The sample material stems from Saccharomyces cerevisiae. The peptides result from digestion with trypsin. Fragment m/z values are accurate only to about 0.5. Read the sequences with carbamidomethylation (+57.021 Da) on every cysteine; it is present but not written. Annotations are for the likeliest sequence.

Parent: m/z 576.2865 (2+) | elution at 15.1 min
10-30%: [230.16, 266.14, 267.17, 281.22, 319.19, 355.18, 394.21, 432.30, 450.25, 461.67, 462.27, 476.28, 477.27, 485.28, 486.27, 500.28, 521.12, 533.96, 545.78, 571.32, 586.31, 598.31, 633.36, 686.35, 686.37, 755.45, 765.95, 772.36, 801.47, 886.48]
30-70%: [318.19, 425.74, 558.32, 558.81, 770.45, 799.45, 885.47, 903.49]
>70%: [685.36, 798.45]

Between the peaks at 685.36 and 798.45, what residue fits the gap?
The spacing of 113.09 matches leucine or isoleucine (L/I), whose residue mass is 113.08.

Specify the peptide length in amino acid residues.
The peptide is 10 residues long.

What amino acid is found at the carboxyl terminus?
It is phenylalanine (F).

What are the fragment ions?
- y2, 267.17
- b4, 500.28
- b5, 571.32
- b6, 685.36
- b6+i, 686.35
- b7, 798.45
- b7+i, 799.45
- b8, 885.47
- b8+i, 886.48

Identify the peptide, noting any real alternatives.
RIDDANISTF [high, 99%]

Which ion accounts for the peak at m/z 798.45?
The ion at m/z 798.45 is b7, corresponding to the first 7 residues (RIDDANI), charge 1+.

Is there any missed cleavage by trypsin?
missed=1; after R1.

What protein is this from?
Uncharacterized vacuolar membrane protein YNL115C (YNL115C, P53925), residues 215 to 224.

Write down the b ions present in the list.
b4, b5, b6, b7 and b8.